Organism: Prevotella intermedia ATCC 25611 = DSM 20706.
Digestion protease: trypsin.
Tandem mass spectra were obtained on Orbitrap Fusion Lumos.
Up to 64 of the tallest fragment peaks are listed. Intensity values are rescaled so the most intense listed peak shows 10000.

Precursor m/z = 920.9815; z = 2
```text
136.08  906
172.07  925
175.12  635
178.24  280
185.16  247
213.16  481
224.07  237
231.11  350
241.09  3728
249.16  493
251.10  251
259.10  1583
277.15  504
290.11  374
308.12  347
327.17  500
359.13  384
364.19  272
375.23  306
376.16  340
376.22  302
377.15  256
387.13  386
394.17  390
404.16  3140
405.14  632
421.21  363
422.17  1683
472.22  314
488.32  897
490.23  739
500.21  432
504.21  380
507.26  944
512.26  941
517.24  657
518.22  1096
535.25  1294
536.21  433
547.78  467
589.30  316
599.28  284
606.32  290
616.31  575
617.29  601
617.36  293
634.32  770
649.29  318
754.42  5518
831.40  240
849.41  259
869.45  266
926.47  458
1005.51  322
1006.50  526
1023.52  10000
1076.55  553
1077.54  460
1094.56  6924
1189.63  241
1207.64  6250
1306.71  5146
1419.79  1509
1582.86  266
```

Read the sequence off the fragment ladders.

Neutral mass 1839.948 Da (precursor m/z 920.9815, 2+).

The y ions, taken from the C-terminus, build up from water plus a proton (19.018):
y1 175.12: +156.10 = R
y3 375.23: +200.11 = possibly L/I + S, or T + V
y4 488.32: +113.09 = L/I
y5 617.36: +129.04 = E
y6 754.42: +137.06 = H
y7 869.45: +115.03 = D
y8 926.47: +57.02 = G
y9 1023.52: +97.05 = P
y10 1094.56: +71.04 = A
y11 1207.64: +113.08 = L/I
y12 1306.71: +99.07 = V
y13 1419.79: +113.08 = L/I
y14 1582.86: +163.07 = Y
End of the y ladder to MH+: 258.10 = maybe E + E

From the N-terminus, the b series, with one proton (1.007) as its origin:
b2 172.07: +171.06 = possibly G + N
b3 259.10: +87.03 = S
b4 422.17: +163.07 = Y
b5 535.25: +113.08 = L/I
b6 634.32: +99.07 = V

These singly charged ions give only part of the sequence: <171.06>SYLVLAPGDHEL<200.11>R. Each L may be isoleucine.

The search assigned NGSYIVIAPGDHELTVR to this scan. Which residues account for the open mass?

NG accounts for the 171.06 gap (calc. 171.064).
TV accounts for the 200.11 gap (calc. 200.116).
The whole peptide comes to 1839.948 Da, against 1839.948 measured.

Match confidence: confident
What each peak is:
- immonium Y, 136.08
- b2, 172.07
- y1, 175.12
- internal IV-28, 185.16
- internal IV, 213.16
- a3, 231.11
- b3-18, 241.09
- internal YI-28, 249.16
- internal SY, 251.10
- b3, 259.10
- internal YI, 277.15
- internal GSY-18, 290.11
- internal GSY, 308.12
- internal SYI, 364.19
- y3, 375.23
- internal YIV, 376.22
- a4, 394.17
- b4-18, 404.16
- b4-17, 405.14
- internal GSYI, 421.21
- b4, 422.17
- y4, 488.32
- a5, 507.26
- y9(2+), 512.26
- b5-18, 517.24
- b5-17, 518.22
- b5, 535.25
- internal PGDHE, 536.21
- y10(2+), 547.78
- a6, 606.32
- b6-18, 616.31
- b6-17, 617.29
- y5, 617.36
- b6, 634.32
- internal PGDHEL, 649.29
- y6, 754.42
- y7, 869.45
- y8, 926.47
- y9-18, 1005.51
- y9-17, 1006.50
- y9, 1023.52
- y10-18, 1076.55
- y10-17, 1077.54
- y10, 1094.56
- y11-18, 1189.63
- y11, 1207.64
- y12, 1306.71
- y13, 1419.79
- y14, 1582.86